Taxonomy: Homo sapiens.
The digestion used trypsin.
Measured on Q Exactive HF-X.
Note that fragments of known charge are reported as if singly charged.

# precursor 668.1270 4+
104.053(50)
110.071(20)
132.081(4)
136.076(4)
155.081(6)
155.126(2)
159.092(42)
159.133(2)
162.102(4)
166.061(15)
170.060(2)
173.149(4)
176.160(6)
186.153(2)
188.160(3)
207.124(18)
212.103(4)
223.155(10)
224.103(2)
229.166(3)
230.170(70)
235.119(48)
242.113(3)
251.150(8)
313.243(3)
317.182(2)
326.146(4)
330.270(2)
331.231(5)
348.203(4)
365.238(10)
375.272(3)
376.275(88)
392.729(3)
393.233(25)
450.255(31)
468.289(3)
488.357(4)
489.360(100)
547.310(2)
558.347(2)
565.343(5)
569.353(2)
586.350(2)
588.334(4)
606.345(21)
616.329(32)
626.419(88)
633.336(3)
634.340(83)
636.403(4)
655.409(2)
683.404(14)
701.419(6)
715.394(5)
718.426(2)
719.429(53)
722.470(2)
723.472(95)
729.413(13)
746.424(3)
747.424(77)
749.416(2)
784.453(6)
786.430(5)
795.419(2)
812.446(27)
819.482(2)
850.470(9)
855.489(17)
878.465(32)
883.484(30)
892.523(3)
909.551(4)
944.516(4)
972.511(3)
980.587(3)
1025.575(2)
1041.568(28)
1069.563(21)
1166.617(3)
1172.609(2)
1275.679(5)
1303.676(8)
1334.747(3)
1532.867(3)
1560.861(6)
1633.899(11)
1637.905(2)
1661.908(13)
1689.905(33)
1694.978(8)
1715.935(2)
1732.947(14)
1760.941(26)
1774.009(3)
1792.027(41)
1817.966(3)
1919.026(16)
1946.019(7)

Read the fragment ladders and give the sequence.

Precursor m/z 668.1270 at 4+ works out to 2668.479 Da neutral mass.

The y ladder begins at 19.018 (water plus a proton) and is read from the C-terminus:
y1 376.275: +357.257 = K(+229.16)
y2 489.360: +113.085 = L/I
y3 626.419: +137.059 = H
y4 723.472: +97.053 = P
y5 909.551: +186.079 = W
y6 980.587: +71.036 = A
y(n) 1694.978: +714.391 = a gap that this step does not resolve
y(n) 1792.027: +97.049 = P
Gap from the last y ion to MH+: 877.46 = a gap that this step does not resolve

Series: b; read from: N-terminus; start: a proton (1.007):
b1 393.233: +392.226 = Y with the terminal +229.16
b2 450.255: +57.022 = G
b3 547.310: +97.055 = P
b4 634.340: +87.030 = S
b5 747.424: +113.084 = L/I
b6 878.465: +131.041 = M
b(n) 1560.861: +682.396 = a gap that this step does not resolve
b(n) 1689.905: +129.044 = E
b(n) 1760.941: +71.036 = A

Joining the ladders at b 1560.861 and y 1694.978: 585.35 = a gap that this step does not resolve

Putting the steps together: (tmt)-YGPSLMP[585.35]EAWPHLK(tmt). This is not a full sequence. Each L may be isoleucine.

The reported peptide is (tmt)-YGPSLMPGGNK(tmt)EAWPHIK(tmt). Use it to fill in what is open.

GGNK(tmt) accounts for the 585.35 gap (calc. 585.344).
Calculated mass 2668.477 Da; observed 2668.479 Da.

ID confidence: 99%
Marked peaks:
104.053: imm(M)
110.071: imm(H)
136.076: imm(Y)
155.081: int(GP)
159.092: imm(W)
207.124: int(PH-CO)
212.103: int(PGG)
223.155: int(HI-CO)
224.103: int(GPS-H2O)
230.170: tag ion
235.119: int(PH)
242.113: int(GPS)
251.150: int(HI)
326.146: int(PGGN)
348.203: int(PHI)
365.238: a1
376.275: y1
393.233: b1
450.255: b2
489.360: y2
547.310: b3
558.347: int(K(tmt)EA)
586.350: int(GGNK(tmt))
606.345: a4
616.329: b4-H2O
626.419: y3
634.340: b4
683.404: int(PGGNK(tmt))
719.429: a5
723.472: y4
729.413: b5-H2O
747.424: b5
812.446: int(PGGNK(tmt)E)
819.482: y10 2+
850.470: a6
878.465: b6
892.523: y5-NH3
909.551: y5
980.587: y6
1532.867: a11
1560.861: b11
1661.908: a12
1689.905: b12
1694.978: y11
1732.947: a13
1760.941: b13
1774.009: y12-H2O
1792.027: y12